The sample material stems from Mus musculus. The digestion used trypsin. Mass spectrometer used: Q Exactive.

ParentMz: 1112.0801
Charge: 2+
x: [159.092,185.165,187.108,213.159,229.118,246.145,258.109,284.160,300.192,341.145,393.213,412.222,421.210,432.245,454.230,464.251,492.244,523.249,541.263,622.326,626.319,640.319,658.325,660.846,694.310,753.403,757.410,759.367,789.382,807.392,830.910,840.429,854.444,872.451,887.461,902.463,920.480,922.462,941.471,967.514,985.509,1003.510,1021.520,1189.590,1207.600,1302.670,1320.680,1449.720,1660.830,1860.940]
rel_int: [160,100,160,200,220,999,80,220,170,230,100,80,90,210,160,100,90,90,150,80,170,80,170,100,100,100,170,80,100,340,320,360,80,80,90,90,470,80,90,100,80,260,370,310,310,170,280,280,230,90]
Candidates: {"YSGLASDLLTWIEQTISVLN": "99%"}
Modified residues: none
Formula: C101H159N23O33
Calculated mass: 2222.1471 Da
Precursor mass error: -0.6 ppm
Cleavages seen: 11 of 19
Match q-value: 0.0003
From protein: Spectrin beta chain, erythrocytic (Sptb, P15508)
Location: 307-326
Protein's organism: Mus musculus
Observed mass: 2222.146 Da
Residues the ladder does not order: Y1-L4, S6-D7, Q14-I16, S17-V18, L19-N20
Peak identities:
159.092	W immonium
185.165	int VL-CO
187.108	int SV
213.159	int VL
229.118	y2-NH3
246.145	y2
258.109	int EQ
300.192	int ISV
393.213	a4
421.210	b4
432.245	y4
464.251	a5
492.244	b5
694.310	b7
757.410	y7-NH3
789.382	b8-H2O
807.392	b8
902.463	b9-H2O
920.480	b9
1003.510	b10-H2O
1021.520	b10
1189.590	b11-H2O
1207.600	b11
1302.670	b12-H2O
1320.680	b12
1449.720	b13
1660.830	b15-H2O
1860.940	b17-H2O